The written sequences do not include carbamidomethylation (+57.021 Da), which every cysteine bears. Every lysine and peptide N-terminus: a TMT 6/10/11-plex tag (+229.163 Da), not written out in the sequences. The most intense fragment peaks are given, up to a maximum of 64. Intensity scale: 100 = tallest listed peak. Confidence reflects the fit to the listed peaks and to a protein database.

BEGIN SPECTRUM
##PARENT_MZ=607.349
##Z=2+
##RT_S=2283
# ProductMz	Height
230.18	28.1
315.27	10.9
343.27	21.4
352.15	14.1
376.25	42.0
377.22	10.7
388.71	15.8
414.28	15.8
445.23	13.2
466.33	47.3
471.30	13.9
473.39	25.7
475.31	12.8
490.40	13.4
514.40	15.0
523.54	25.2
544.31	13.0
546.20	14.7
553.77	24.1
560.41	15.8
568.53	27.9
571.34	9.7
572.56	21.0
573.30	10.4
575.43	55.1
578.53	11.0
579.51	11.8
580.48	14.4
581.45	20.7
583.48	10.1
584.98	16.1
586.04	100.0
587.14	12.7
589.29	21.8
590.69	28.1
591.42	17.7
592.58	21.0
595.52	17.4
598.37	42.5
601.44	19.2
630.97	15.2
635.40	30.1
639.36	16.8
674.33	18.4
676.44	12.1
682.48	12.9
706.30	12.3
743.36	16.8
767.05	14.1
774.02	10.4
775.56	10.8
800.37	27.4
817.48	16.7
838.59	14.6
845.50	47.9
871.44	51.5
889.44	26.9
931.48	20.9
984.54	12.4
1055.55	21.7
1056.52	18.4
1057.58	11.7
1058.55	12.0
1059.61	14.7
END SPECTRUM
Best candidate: LAGPGGYPPR (almost certain, 99%)
Elemental formula: C53[13C]4H89N14[15N]O14; Monoisotopic mass: 1212.6818 Da; Matched intensity: 21%; Organism: Homo sapiens; Neutral mass: 1212.683 Da; Termini: one end was not made by the enzyme; Order not fixed by the main ion series: P4-G5, P8-R10
Peak assignments: 871.44 is y9; 845.50 is b7; 598.37 is parent-H2O^2; 800.37 is y8; 589.29 is y5; 343.27 is b1; 743.36 is y7; 414.28 is b2; 471.30 is b3; 682.48 is b6; 315.27 is a1

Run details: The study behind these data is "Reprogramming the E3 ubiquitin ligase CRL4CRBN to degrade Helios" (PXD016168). The origin of the sample is Homo sapiens. The sample: run type: fraction series; strain: Jurkat; material: cells; health: T-cell acute lymphoblastic leukemia cell line; time: 4 hours; tmt channels: vehicle (DMSO) x3, ALV1 1 µM, ALV2 1 µM; fraction: 4. Proteins were digested with trypsin. How were the spectra acquired? On Orbitrap Fusion Lumos, using CID. Fragments were measured at unit resolution, so match them within 0.5 m/z.